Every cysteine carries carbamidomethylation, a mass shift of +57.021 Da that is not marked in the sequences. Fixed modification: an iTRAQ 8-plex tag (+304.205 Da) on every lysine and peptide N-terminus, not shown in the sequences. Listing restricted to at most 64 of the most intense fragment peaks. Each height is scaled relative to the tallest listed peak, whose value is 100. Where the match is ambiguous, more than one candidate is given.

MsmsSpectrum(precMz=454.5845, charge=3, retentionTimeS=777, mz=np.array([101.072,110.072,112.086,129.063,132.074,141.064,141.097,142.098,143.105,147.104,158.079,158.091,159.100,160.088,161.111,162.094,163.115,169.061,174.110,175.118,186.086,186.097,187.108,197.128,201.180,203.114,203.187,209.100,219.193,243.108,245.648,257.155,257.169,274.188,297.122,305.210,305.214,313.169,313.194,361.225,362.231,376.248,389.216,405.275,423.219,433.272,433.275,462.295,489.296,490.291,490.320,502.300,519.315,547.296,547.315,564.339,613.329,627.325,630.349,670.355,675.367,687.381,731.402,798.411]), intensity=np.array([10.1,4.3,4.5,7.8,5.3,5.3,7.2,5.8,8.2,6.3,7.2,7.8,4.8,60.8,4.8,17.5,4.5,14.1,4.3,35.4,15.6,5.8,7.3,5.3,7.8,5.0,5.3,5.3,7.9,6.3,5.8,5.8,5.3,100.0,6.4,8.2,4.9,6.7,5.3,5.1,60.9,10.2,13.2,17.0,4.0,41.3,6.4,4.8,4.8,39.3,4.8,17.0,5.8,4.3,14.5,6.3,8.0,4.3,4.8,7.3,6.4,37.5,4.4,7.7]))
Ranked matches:
* GAGGQGQLDVR (99%)
PTMs: only the fixed ones
Molecular formula: C49[13C]7H96N19[15N]O19
Error: -3.6 ppm
Cleavages seen: 10 of 10
Protein: Filamin-C (Flnc, Q8VHX6)
Species: Mus musculus
Observed mass: 1360.732 Da
Annotation:
101.07 Q immonium
112.09 R-NH3 immonium
158.09 y1-NH3
175.12 y1
186.09 internal GQ
243.11 internal GGQ
274.19 y2
305.21 tag ion
362.23 b1
389.22 y3
405.28 a2
433.27 b2
462.30 a3
490.29 b3
502.30 y4
547.32 b4
613.33 y5-NH3
630.35 y5
670.36 y6-NH3
675.37 b5
687.38 y6
798.41 y7-NH3

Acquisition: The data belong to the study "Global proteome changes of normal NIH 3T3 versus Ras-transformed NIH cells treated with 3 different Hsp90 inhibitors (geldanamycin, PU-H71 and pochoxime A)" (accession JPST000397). Sample from Mus musculus. An isogenic pair of normal and Ras-transformed NIH-3T3 mouse fibroblasts was used to test how three chemically different Hsp90 inhibitors (geldanamycin, PU-H71, pochoxime A) change the proteome, and whether transformed cells are more sensitive. Cells were treated at IC25 doses or with DMSO for 24 h, and the eight conditions were multiplexed with iTRAQ 8-plex in three biological experiments, each fractionated before LC-MS/MS. Digested with trypsin. Spectra were acquired on TripleTOF 5600.